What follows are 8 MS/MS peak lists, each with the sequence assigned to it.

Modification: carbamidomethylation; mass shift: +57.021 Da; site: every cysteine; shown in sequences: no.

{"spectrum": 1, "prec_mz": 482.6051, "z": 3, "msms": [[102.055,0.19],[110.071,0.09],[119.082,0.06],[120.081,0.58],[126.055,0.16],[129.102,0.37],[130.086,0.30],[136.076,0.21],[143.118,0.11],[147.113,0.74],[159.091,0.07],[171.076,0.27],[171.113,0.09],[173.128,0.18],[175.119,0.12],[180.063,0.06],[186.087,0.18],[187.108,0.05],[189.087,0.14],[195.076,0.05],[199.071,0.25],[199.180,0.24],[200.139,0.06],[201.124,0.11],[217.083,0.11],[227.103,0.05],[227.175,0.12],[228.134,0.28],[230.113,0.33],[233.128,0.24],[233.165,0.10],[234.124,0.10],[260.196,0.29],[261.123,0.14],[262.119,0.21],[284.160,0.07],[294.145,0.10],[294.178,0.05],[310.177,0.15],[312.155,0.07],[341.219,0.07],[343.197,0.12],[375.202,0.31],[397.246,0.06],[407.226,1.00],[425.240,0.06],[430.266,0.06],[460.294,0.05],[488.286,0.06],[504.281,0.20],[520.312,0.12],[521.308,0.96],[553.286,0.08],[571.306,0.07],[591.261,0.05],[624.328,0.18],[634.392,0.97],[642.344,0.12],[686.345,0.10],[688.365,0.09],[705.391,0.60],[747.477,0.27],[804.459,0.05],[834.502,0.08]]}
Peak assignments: y1-H2O at 129.102, y1-NH3 at 130.086, immonium Y at 136.076, y1 at 147.113, b2 at 230.113, y2 at 310.177, b3 at 343.197, y3 at 407.226, y4 at 520.312, b5 at 571.306, b6-H2O at 624.328, b6 at 642.344, y6-NH3 at 688.365, y6 at 705.391, y7 at 804.459
ID: TQLLDAVANLPYK
Chance of being right: 0.99
Mods: none
Taxon: Danio rerio

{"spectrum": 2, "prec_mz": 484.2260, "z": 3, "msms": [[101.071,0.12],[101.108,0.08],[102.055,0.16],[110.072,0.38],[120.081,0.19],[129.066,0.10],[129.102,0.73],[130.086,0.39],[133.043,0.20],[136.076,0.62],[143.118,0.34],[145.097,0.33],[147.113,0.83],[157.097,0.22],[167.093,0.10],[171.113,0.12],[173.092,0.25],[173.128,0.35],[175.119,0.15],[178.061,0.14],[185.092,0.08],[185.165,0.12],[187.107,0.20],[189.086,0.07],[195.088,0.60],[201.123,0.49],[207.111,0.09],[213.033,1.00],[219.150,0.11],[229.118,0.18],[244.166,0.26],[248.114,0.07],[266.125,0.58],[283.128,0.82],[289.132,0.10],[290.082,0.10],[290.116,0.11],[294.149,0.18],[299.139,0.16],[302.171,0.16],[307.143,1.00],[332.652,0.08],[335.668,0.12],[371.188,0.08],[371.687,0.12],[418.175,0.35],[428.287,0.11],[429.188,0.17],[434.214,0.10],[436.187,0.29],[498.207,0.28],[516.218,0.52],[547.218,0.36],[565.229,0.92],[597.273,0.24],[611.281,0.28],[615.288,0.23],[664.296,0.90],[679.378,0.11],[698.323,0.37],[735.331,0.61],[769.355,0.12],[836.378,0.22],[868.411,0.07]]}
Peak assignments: immonium K at 101.108, immonium E at 102.055, immonium H at 110.072, y1-H2O at 129.102, y1-NH3 at 130.086, immonium C(cam) at 133.043, immonium Y at 136.076, internal-AV-CO at 143.118, internal-TA-CO at 145.097, y1 at 147.113, a2 at 167.093, internal-AV at 171.113, internal-TA at 173.092, internal-VT-CO at 173.128, internal-SV at 187.107, b2 at 195.088, internal-VT at 201.123, internal-VE at 229.118, b3-H2O at 248.114, b3 at 266.125, y2-H2O at 289.132, internal-EC at 290.082, y2-NH3 at 290.116, b6-H2O++ at 299.139, y2 at 307.143, y5++ at 332.652, y3-H2O at 418.175, b4 at 429.188, y3 at 436.187, b5-H2O at 498.207, b5 at 516.218, y4-H2O at 547.218, y4 at 565.229, b6-H2O at 597.273, b6 at 615.288, y5 at 664.296, b7-H2O at 698.323, y6 at 735.331, b8-H2O at 769.355, y7 at 836.378
ID: GHAYSVTAVEECK
Chance of being right: 0.99
Mods: only the fixed ones
Taxon: Danio rerio

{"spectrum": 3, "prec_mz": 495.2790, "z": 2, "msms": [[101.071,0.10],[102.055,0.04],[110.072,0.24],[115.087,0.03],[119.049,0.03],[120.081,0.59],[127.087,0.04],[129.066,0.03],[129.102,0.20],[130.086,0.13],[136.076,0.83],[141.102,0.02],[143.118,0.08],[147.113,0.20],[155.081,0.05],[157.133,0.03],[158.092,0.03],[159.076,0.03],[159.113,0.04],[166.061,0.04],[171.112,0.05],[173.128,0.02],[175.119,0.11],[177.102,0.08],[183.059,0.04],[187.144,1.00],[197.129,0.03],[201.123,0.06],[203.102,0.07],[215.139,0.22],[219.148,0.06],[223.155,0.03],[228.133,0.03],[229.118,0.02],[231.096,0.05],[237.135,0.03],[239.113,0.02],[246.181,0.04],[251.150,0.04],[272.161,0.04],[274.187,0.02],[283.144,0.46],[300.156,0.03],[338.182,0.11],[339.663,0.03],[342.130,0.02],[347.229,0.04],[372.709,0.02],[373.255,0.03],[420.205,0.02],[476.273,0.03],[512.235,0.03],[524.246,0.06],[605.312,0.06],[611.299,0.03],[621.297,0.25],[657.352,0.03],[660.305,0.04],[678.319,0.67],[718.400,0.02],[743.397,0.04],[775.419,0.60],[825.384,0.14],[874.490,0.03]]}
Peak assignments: immonium E at 102.055, y1-H2O at 129.102, y1-NH3 at 130.086, y1 at 147.113, a2 at 187.144, b2-H2O at 197.129, b2 at 215.139, y2 at 246.181, b3 at 272.161, internal-GIE at 300.156, y3 at 347.229, y4 at 476.273, y5 at 605.312, y6 at 718.400, y7 at 775.419
ID: TLGIEETVK
Chance of being right: 0.99
Mods: none
Taxon: Danio rerio

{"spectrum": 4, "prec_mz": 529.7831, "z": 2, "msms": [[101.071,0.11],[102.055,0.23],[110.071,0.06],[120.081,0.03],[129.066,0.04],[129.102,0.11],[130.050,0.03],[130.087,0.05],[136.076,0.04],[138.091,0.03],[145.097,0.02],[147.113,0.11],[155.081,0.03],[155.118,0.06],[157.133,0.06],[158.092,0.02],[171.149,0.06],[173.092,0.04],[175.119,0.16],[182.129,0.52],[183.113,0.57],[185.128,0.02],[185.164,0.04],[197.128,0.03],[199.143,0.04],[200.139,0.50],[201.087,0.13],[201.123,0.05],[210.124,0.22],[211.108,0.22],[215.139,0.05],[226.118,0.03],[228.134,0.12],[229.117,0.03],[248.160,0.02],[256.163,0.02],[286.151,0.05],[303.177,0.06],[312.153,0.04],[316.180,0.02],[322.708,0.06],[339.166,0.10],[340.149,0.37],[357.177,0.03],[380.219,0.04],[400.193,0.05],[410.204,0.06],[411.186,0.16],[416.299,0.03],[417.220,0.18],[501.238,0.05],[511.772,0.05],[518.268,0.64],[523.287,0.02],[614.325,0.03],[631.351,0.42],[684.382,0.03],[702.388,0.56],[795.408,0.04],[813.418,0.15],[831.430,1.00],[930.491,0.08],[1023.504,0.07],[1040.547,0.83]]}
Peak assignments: a1 at 101.071, immonium E at 102.055, internal-AL-CO at 157.133, y1-NH3 at 158.092, internal-EA-CO at 173.092, y1 at 175.119, internal-AL at 185.128, internal-LT-H2O at 197.128, a2 at 200.139, internal-EA at 201.087, internal-VE-CO at 201.123, b2-H2O at 210.124, b2-NH3 at 211.108, internal-LT at 215.139, b2 at 228.134, internal-VE at 229.117, y2-NH3 at 286.151, y2 at 303.177, y5++ at 316.180, b3-H2O at 339.166, b3-NH3 at 340.149, b3 at 357.177, y3-NH3 at 400.193, b4-H2O at 410.204, b4-NH3 at 411.186, y3 at 417.220, y4-NH3 at 501.238, y4 at 518.268, b5-H2O at 523.287, y5-NH3 at 614.325, y5 at 631.351, y6-H2O at 684.382, y6 at 702.388, y7-H2O at 813.418, y7 at 831.430, y8 at 930.491
ID: QVEALTNQR
Chance of being right: 0.99
Mods: none
Taxon: Danio rerio

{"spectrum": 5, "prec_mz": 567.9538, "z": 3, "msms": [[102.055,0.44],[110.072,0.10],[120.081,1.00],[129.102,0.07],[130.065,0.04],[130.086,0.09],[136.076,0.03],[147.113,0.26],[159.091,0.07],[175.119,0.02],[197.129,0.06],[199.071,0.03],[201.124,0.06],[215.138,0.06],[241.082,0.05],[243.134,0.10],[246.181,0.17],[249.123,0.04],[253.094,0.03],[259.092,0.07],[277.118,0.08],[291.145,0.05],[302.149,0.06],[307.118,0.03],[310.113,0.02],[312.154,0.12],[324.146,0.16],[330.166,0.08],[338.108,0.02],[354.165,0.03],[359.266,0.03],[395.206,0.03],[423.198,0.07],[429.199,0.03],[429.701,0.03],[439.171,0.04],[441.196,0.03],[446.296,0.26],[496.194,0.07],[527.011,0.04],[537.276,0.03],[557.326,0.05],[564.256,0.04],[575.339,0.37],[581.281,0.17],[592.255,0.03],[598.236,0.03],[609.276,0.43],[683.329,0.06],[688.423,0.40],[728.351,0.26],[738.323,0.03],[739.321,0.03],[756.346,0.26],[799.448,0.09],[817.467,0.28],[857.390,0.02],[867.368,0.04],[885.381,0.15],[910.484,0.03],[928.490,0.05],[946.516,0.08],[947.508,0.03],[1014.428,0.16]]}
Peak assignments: immonium E at 102.055, immonium H at 110.072, immonium F at 120.081, y1-H2O at 129.102, y1-NH3 at 130.086, y1 at 147.113, immonium W at 159.091, internal-SL at 201.124, y4-NH3++ at 215.138, internal-EE-H2O at 241.082, internal-EL at 243.134, y2 at 246.181, internal-FE-CO at 249.123, internal-HD at 253.094, internal-EE at 259.092, internal-FE at 277.118, internal-HDG at 310.113, internal-LES-H2O at 312.154, b2 at 324.146, internal-LES at 330.166, y3 at 359.266, internal-HDGL at 423.198, b3 at 439.171, y4 at 446.296, b4 at 496.194, y5-H2O at 557.326, b9++ at 564.256, y5 at 575.339, a5 at 581.281, b5 at 609.276, y6 at 688.423, a6 at 728.351, b6 at 756.346, y7-H2O at 799.448, y7 at 817.467, a7 at 857.390, b7-H2O at 867.368, b7 at 885.381, y8-H2O at 928.490, y8 at 946.516, b8 at 1014.428
ID: WHDGLFEELESLVK
Chance of being right: 0.99
Mods: none
Taxon: Danio rerio

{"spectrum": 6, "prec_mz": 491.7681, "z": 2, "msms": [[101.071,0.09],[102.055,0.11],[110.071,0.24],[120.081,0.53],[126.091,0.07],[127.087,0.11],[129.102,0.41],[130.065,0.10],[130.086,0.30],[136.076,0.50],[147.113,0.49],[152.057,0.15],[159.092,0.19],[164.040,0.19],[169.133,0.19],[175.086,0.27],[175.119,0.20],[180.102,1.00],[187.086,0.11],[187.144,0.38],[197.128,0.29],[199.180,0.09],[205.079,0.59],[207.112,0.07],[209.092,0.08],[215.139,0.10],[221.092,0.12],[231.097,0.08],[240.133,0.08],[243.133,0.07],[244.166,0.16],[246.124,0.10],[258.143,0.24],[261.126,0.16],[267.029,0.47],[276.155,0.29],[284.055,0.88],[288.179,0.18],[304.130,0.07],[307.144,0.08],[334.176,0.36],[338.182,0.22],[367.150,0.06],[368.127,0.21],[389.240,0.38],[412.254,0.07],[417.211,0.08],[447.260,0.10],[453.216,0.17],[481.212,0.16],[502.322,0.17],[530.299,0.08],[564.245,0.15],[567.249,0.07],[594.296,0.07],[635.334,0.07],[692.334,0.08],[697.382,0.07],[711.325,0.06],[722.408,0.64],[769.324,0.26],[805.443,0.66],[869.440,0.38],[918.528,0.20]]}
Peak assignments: immonium E at 102.055, y1-H2O at 129.102, y1-NH3 at 130.086, immonium Y at 136.076, y1 at 147.113, b2-CH4SO at 197.128, y2-H2O at 258.143, b2 at 261.126, y2 at 276.155, internal-GYI at 334.176, internal-M[+15.9949]GY at 368.127, y3 at 389.240, b4-CH4SO at 417.211, internal-GYIL at 447.260, a4 at 453.216, b4 at 481.212, y4 at 502.322, b5-CH4SO at 530.299, b5 at 594.296, y6 at 722.408, y7-CH4SO at 805.443, y7 at 869.440
ID: IM[+15.9949]GYILEK
Chance of being right: 0.99
Mods: oxidation on M2
Taxon: Danio rerio

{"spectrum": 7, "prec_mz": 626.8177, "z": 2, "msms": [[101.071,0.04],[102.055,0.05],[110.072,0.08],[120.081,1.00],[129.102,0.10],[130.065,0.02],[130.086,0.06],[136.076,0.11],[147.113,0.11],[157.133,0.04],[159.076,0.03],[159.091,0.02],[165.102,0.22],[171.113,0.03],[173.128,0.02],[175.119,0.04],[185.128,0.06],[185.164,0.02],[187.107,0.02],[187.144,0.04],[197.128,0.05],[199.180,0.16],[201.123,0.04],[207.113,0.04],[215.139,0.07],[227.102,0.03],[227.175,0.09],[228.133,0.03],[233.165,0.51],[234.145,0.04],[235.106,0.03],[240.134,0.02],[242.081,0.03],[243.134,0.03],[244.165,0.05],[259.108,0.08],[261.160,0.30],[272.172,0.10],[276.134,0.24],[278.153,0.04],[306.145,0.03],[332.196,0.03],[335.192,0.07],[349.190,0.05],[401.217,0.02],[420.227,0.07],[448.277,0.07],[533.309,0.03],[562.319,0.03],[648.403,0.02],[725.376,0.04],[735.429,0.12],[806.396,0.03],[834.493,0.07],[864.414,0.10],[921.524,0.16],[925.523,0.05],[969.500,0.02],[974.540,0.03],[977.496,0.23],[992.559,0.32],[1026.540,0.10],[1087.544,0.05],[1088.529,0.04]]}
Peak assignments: immonium Q at 101.071, immonium E at 102.055, immonium F at 120.081, y1-H2O at 129.102, y1-NH3 at 130.086, y1 at 147.113, b2-NH3 at 259.108, b2 at 276.134, y2 at 278.153, y3 at 349.190, y4 at 420.227, y5 at 533.309, y8 at 864.414, y9 at 977.496, y10-H2O at 1087.544
ID: FQLESDIAAMK
Chance of being right: 0.99
Mods: none

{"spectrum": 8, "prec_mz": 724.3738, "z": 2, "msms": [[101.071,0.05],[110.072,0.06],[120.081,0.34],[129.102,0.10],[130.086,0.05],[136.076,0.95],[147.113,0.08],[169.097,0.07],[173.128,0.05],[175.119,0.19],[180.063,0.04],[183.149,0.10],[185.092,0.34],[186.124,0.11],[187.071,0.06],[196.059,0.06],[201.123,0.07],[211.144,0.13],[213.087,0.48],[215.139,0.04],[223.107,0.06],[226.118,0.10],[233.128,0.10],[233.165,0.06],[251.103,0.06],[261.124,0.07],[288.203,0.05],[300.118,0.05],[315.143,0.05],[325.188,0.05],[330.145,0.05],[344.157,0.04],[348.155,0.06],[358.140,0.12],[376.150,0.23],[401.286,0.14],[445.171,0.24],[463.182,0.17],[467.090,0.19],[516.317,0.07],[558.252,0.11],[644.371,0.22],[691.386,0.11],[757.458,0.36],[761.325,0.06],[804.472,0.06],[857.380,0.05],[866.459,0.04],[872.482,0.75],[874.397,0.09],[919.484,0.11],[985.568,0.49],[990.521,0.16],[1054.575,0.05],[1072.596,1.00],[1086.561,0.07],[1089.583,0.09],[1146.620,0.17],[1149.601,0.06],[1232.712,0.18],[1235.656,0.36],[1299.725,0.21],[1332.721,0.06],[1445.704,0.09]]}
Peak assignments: immonium Q at 101.071, immonium Y at 136.076, internal-SL-CO at 173.128, y1 at 175.119, a2 at 185.092, internal-SL at 201.123, b2 at 213.087, internal-YS-CO at 223.107, internal-PY-CO at 233.128, internal-YS at 251.103, internal-PY at 261.124, y2 at 288.203, a3 at 348.155, b3-H2O at 358.140, b3 at 376.150, y3 at 401.286, b4-H2O at 445.171, b4 at 463.182, y4 at 516.317, b5-H2O at 558.252, y5 at 644.371, y6 at 757.458, y7 at 872.482, y8 at 985.568, y9 at 1072.596, y10 at 1235.656, y11 at 1332.721
ID: DPYSLDIQDLLR
Chance of being right: 0.99
Mods: none
Taxon: Danio rerio

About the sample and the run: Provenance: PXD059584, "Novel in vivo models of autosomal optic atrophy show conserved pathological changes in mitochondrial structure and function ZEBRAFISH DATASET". The sample originates from Danio rerio. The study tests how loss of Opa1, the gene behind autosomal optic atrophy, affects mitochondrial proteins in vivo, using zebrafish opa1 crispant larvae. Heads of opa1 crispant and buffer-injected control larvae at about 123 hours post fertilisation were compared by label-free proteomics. The proteins had been digested by trypsin. The experiment used Q Exactive as its mass spectrometer. Fragments with a clear isotope pattern were recalculated as singly charged ions.